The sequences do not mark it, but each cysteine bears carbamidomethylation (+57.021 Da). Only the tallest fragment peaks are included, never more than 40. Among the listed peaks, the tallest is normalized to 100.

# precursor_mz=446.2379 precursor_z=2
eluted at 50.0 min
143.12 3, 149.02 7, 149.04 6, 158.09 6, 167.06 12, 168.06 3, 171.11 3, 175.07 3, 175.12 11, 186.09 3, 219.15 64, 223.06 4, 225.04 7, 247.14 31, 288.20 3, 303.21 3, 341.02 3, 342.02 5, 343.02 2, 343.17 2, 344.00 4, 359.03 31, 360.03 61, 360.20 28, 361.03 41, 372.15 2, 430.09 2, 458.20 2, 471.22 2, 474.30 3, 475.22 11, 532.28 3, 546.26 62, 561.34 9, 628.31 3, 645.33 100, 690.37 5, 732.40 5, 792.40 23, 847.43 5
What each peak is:
645.33 y6
219.15 a2
546.26 y5
247.14 b2
360.20 y3
792.40 y7
175.12 y1
475.22 y4
158.09 y1-NH3
143.12 int(VA-CO)
186.09 int(NA)
628.31 b6-H2O
171.11 int(VA)
458.20 y4-NH3
343.17 y3-NH3
372.15 int(ADNA)
First choice: VFVADNAR [high, 99%]
PTMs: none; Calculated mass: 890.4610 Da; Mass error: +0.3 ppm; Matched intensity: 61%; Cleavages seen: 6 of 7; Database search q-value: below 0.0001; Protein: Bacterial transferase family protein (Bd2082, Q6MLD0); Taxon: Bdellovibrio bacteriovorus

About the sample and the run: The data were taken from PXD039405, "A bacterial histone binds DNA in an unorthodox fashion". The sample: organism: Bdellovibrio bacteriovorus; material: cells; extract: whole cell extract; method: Q Exactive, HCD, 120 min gradient. Proteins were proteolysed with trypsin. Precursors were fragmented using HCD.